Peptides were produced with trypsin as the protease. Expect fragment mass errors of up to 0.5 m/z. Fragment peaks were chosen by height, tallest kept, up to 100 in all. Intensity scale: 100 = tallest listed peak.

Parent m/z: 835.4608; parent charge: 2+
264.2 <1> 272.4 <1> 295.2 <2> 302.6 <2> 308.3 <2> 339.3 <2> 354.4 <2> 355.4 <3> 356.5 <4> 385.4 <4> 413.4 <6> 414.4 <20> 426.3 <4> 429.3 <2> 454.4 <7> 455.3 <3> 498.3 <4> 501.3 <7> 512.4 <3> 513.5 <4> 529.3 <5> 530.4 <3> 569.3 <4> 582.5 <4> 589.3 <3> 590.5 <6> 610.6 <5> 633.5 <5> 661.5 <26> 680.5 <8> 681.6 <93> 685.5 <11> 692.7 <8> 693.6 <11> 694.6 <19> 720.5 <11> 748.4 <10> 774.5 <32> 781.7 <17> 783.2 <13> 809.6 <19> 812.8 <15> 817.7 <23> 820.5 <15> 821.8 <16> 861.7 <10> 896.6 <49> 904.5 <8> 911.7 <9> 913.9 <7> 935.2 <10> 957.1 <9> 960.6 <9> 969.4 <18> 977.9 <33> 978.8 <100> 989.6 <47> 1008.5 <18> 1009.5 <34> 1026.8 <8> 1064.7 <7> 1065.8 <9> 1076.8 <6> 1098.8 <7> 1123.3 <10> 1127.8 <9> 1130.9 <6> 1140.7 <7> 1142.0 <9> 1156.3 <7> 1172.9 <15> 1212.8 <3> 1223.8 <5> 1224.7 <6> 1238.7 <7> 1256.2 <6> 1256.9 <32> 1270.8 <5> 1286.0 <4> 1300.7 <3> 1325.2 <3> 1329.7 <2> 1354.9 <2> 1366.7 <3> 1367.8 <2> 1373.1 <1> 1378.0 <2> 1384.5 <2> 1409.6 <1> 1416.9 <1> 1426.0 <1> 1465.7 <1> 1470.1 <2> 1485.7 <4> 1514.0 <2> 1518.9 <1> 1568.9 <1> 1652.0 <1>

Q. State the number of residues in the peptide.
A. Length: 15 residues.

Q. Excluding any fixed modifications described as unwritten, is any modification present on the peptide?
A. Yes: a heavy SILAC label on R15.

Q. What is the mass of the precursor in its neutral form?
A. 1668.907 Da, where the mass equals 2 times (m/z − 1.00728).

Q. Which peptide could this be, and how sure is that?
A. AAEILYISQPAVTQR(+10)
Chance of being right: 99%

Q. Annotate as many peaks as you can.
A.
295.2,y2-H2O
385.4,b4
414.4,y3
498.3,b5
513.5,y4
633.5,a6
661.5,b6
681.6,y6
774.5,b7
809.6,y7
861.7,b8
896.6,y8
989.6,b9
1009.5,y9
1140.7,b11-NH3
1172.9,y10
1238.7,b12-H2O
1256.9,b12